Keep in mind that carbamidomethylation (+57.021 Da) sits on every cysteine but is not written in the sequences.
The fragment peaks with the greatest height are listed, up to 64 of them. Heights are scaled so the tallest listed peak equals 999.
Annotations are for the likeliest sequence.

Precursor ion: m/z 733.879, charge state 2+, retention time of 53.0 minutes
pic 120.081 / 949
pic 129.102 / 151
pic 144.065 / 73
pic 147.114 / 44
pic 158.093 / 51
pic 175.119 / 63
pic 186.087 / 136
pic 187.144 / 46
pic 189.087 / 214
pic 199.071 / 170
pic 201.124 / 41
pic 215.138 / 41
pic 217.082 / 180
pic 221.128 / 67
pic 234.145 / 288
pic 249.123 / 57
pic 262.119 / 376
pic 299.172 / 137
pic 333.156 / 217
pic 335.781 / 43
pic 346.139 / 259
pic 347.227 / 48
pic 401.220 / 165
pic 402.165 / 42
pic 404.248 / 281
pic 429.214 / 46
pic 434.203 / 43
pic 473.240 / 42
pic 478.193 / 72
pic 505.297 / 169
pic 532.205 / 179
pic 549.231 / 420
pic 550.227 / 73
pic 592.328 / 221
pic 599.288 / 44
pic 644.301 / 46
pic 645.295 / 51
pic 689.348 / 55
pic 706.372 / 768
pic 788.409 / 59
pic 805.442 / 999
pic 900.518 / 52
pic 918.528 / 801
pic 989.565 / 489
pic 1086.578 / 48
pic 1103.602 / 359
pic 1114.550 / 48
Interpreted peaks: y1 (147.114); y2 (234.145); y3 (347.227); y4 (404.248); y5 (505.297); y6 (592.328); y7 (706.372); y8 (805.442); y9 (918.528); y10 (989.565); y11 (1103.602); b2 (217.082); b4 (478.193); b5 (549.231); y1-H2O (129.102); y7-NH3 (689.348); y8-NH3 (788.409); y9-H2O (900.518); y11-NH3 (1086.578); b2-H2O (199.071); b3-H2O (346.139); b5-NH3 (532.205); b6-H2O (644.301); b6-NH3 (645.295); a2 (189.087); int. NA-CO (158.093); int. NA (186.087); int. LS (201.124); int. TF-CO (221.128); int. TF (249.123); int. FN (262.119); int. NAL (299.172); int. FNA (333.156); int. TFNA (434.203); imm F (120.081)
Rank 1: DTFNALVNSTGLSK
Probability: 0.99
PTMs: none
Formula: C63H103N17O23
Theoretical neutral mass: 1465.7413 Da
Intensity explained: 92%
Cleavages seen: 12 of 13
Residues whose order the peaks leave open: D1-T2

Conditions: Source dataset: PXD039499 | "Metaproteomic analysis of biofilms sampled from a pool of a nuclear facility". Conditions of this sample: organism: biofilm bacterial community (Sphingomonas, Caulobacter, Acidovorax); material: biofilm scraped from pool wall; setting: storage pool for radioactive materials in a nuclear facility. The peptides come from proteins digested with trypsin. Spectra from Q Exactive HF.